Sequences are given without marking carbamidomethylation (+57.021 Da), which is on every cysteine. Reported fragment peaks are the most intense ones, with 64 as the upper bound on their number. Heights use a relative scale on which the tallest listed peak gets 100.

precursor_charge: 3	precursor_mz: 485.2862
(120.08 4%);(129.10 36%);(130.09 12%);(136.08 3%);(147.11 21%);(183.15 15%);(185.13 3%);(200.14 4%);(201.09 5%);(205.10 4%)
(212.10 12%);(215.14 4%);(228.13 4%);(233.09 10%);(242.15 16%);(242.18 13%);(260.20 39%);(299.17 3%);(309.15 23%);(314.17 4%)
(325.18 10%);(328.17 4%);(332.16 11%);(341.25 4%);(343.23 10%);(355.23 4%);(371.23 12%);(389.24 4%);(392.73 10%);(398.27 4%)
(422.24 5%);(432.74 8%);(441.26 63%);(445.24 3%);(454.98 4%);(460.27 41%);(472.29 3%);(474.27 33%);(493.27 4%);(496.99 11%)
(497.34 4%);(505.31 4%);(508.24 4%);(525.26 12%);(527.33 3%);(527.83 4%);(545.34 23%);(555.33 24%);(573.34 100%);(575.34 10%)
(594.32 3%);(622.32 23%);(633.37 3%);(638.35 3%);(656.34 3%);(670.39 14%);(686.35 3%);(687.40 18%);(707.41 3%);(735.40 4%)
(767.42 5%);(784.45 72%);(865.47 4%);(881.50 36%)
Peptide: KLTMVPPNIAELK
Assignment confidence: 99%
Could also be: none
PTMs: none
Protein: Ras suppressor protein 1 (RSU1, Q15404)
Observed mass: 1452.837 Da
Stretches of unproven order: K1-L2
Peak annotations: 147.11 y1, 260.20 y2, 389.24 y3, 460.27 y4, 687.40 y6, 784.45 y7, 392.73 y7++, 242.18 b2, 343.23 b3, 474.27 b4, 573.34 b5, 670.39 b6, 881.50 b8, 129.10 y1-H2O, 130.09 y1-NH3, 371.23 y3-H2O, 767.42 y7-NH3, 555.33 b5-H2O, 432.74 b8-NH3++, 545.34 a5, 185.13 int IA, 200.14 int NI-CO, 201.09 int AE, 205.10 int TM-CO, 212.10 int PN, 215.14 int LT, 228.13 int NI, 233.09 int TM, 299.17 int NIA, 309.15 int PPN, 314.17 int IAE, 325.18 int PNI, 328.17 int MVP, 332.16 int TMV, 422.24 int PPNI, 445.24 int LTMV, 493.27 int PPNIA, 525.26 int PNIAE, 622.32 int PPNIAE, 638.35 int PNIAEL

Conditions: The origin of the sample is Homo sapiens. Fragmentation mode: HCD.